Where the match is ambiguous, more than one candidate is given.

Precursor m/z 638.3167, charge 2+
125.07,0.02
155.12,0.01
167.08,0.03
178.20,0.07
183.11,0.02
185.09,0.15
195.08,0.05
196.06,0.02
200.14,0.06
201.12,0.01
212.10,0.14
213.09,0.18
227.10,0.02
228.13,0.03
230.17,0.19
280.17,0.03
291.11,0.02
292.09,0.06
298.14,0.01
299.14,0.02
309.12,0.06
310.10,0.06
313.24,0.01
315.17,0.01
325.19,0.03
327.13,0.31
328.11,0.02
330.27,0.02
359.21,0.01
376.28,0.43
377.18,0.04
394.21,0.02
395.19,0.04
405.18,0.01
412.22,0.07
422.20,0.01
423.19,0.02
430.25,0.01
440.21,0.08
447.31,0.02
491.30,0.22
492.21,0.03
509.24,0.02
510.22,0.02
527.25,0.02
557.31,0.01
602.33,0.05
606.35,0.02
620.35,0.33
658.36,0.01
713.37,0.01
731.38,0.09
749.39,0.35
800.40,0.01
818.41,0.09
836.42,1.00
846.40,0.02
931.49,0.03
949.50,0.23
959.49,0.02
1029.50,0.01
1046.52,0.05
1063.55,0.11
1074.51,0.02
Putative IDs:
1) DPNLSEEDK(tmt) 99%
Modifications: a TMT 6/10/11-plex tag on K9
Molecular formula: C50[13C]4H87N12[15N]O22
Monoisotopic mass: 1274.6193 Da
Precursor error: -0.4 ppm
Bonds covered: 7 of 8
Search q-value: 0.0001
Protein's organism: Mus musculus
Measured neutral mass: 1274.619 Da
Order taken from the database: D1-P2
What each peak is: 836.42 y5, 376.28 y1, 749.39 y4, 620.35 y3, 327.13 b3, 949.50 y6, 491.30 y2, 230.17 intact tag, 213.09 b2, 185.09 a2, 212.10 int. PN, 1063.55 y7, 731.38 y4-H2O, 818.41 y5-H2O, 440.21 b4, 412.22 a4, 200.14 int. NL-CO, 310.10 b3-NH3, 309.12 b3-H2O, 602.33 y3-H2O, 1046.52 y7-NH3, 195.08 b2-H2O, 931.49 y6-H2O, 325.19 int. PNL, 228.13 int. NL, 510.22 b5-NH3, 423.19 b4-NH3, 183.11 int. LS-H2O, 299.14 a3, 527.25 b5, 509.24 b5-H2O, 201.12 int. LS, 315.17 int. NLS, 422.20 b4-H2O

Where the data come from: The sample originates from Mus musculus. Digestion of the proteins employed trypsin. The instrument in this experiment was Orbitrap Fusion Lumos; ions were fragmented by HCD.